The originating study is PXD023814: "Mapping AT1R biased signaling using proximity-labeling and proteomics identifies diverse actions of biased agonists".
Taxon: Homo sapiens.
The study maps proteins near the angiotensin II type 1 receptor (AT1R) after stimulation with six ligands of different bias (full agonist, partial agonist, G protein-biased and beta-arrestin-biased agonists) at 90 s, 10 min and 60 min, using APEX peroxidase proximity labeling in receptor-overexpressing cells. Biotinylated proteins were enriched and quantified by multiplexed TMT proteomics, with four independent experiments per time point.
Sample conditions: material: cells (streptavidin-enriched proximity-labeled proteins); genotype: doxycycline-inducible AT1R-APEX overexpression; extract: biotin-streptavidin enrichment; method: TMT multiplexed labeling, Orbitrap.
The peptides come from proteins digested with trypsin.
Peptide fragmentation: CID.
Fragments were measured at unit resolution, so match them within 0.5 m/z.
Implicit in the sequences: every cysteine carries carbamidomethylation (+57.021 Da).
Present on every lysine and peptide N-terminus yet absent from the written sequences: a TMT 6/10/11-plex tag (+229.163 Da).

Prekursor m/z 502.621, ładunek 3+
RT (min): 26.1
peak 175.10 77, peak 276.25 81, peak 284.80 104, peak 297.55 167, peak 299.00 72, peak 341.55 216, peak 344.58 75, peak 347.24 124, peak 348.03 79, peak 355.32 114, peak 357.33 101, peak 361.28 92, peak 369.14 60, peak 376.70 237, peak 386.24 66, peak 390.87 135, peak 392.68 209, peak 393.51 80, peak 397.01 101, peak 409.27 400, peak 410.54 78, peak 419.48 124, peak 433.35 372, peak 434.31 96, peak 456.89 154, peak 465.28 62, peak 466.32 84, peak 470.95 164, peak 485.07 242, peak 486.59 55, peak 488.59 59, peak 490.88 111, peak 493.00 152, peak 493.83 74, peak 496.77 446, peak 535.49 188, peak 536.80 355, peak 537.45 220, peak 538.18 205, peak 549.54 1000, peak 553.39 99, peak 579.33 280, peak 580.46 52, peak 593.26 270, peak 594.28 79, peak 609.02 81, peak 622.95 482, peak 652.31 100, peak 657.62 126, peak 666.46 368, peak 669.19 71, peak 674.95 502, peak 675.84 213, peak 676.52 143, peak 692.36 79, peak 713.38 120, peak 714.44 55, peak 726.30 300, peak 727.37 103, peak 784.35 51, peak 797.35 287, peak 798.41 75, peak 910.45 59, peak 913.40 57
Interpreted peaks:
b8^2: 549.54
b9^2: 622.95
prec-18^3: 496.77
y3: 409.27
b10^2: 666.46
y6: 726.30
y7: 797.35
b3-17: 579.33
b7^2: 485.07
y4: 538.18
b6^2: 419.48
b4^2 or y6-17^2: 355.32
y6 iso1: 727.37
b2-17: 466.32
b4-17: 692.36
y1: 175.10
y7 iso1: 798.41
y5: 669.19
b1: 386.24
b2-18: 465.28
y8: 910.45
b3-17 iso1: 580.46
Proposed peptides: {"RPIIAGMEFSR": 0.99}
Theoretical neutral mass: 1504.8387 Da; Explained intensity: 46%; Backbone bonds with an ion: 9 of 10; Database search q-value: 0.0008; Source protein: Sphingosine 1-phosphate receptor 1 (S1PR1, P21453); Protein positions: 342-352; Protein's organism: Homo sapiens; Neutral mass: 1504.841 Da; Residues whose order the peaks leave open: P2-I3